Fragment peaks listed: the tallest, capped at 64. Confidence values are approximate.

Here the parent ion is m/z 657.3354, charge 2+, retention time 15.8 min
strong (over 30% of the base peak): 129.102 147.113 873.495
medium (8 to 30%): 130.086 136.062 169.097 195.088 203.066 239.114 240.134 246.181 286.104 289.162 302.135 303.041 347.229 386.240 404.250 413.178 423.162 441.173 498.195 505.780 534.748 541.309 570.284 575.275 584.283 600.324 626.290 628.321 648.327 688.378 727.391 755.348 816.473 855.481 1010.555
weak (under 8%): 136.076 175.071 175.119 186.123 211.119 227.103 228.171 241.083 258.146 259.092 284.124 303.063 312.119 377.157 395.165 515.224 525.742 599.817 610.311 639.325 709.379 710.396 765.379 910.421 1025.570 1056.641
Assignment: DSTHGKFHGTVK
Confidence: almost certain, 99%
Chemical formula: C57H88N18O18 | Monoisotopic mass: 1312.6524 Da | Cleavages seen: 11 of 11 | From protein: Glyceraldehyde-3-phosphate dehydrogenase (GAPDH, P04406) | Protein positions: 50-61 | Precursor neutral mass: 1312.656 Da | Peptide ends: one end was not made by the enzyme | Residues the ladder does not order: none
Interpreted peaks: y1-18 = 129.10, y1-17 = 130.09, y1 = 147.11, a2 = 175.07, int GK = 186.12, int HG = 195.09, b2 = 203.07, int TH-28 = 211.12, y2-18 = 228.17, int TH = 239.11, int GTV-18 = 240.13, y2 = 246.18, int GTV = 258.15, b3-18 = 286.10, y3 = 347.23, y4-18 = 386.24, y4 = 404.25, a4 = 413.18, b4-18 = 423.16, b4 = 441.17, b5 = 498.20, y9(2+) = 505.78, b10-18(2+) = 525.74, b10(2+) = 534.75, y5 = 541.31, b11-18(2+) = 575.28, b11(2+) = 584.28, y11(2+) = 599.82, y11(2+) M+1 = 600.32, b6 = 626.29, precursor-18(2+) = 648.33, y6 = 688.38, b7-18 = 755.35, y7 = 816.47, y8-18 = 855.48, y8 = 873.50, b8 = 910.42, y9 = 1010.56

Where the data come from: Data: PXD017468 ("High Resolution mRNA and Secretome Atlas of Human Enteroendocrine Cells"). Source species: Homo sapiens. Recorded for this sample: material: organoid conditioned medium; treatment: forskolin; dose: 10 µM; time: 24 h secretion after 5 days differentiation; extract: 10 kDa filtrate, endogenous peptides. Protease used: trypsin. Spectra were recorded on Q Exactive HF using HCD fragmentation.